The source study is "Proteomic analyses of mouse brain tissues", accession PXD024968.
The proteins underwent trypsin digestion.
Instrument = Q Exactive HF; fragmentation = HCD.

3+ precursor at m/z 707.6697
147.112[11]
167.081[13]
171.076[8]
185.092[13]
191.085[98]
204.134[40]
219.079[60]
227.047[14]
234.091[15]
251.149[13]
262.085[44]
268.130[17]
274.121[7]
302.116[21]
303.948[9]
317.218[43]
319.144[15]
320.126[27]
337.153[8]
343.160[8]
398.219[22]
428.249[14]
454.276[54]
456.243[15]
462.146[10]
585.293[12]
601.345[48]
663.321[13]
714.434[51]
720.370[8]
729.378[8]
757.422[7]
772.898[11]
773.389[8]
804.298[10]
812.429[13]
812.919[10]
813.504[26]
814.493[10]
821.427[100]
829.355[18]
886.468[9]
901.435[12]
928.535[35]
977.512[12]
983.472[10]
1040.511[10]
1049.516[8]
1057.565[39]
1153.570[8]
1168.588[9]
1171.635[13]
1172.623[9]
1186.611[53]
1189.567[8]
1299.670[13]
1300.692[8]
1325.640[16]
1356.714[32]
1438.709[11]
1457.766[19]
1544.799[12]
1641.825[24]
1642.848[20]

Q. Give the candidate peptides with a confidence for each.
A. SMTC[+57.0215]PSTGLEEDVLFHIGK (secure)

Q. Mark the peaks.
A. 147.112 -> y1+ | 167.081 -> internal-PS-H2O | 185.092 -> internal-PS | 191.085 -> a2+ | 204.134 -> y2+ | 219.079 -> b2+ | 234.091 -> internal-TC[+57.0215]-CO | 251.149 -> internal-HI | 262.085 -> internal-TC[+57.0215] | 302.116 -> b3-H2O+ | 317.218 -> y3+ | 320.126 -> b3+ | 343.160 -> internal-PSTG | 398.219 -> internal-LFH | 454.276 -> y4+ | 456.243 -> internal-PSTGL | 462.146 -> b4-H2O+ | 585.293 -> y10-NH3++ | 601.345 -> y5+ | 714.434 -> y6+ | 720.370 -> y13-H2O++ | 729.378 -> y13++ | 772.898 -> y14++ | 804.298 -> b8-H2O+ | 812.429 -> y15-H2O++ | 812.919 -> y15-NH3++ | 813.504 -> y7+ | 821.427 -> y15++ | 901.435 -> y16++ | 928.535 -> y8+ | 1057.565 -> y9+ | 1168.588 -> y10-H2O+ | 1186.611 -> y10+ | 1356.714 -> y12+ | 1457.766 -> y13+ | 1544.799 -> y14+ | 1641.825 -> y15+

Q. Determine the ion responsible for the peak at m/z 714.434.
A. You are looking at y6+ at m/z 714.434, which corresponds to the last 6 residues (LFHIGK), charge 1+.

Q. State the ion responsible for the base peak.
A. m/z 821.427 represents y15++, namely the last 15 residues (PSTGLEEDVLFHIGK), charge 2+.

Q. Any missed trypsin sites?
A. None present.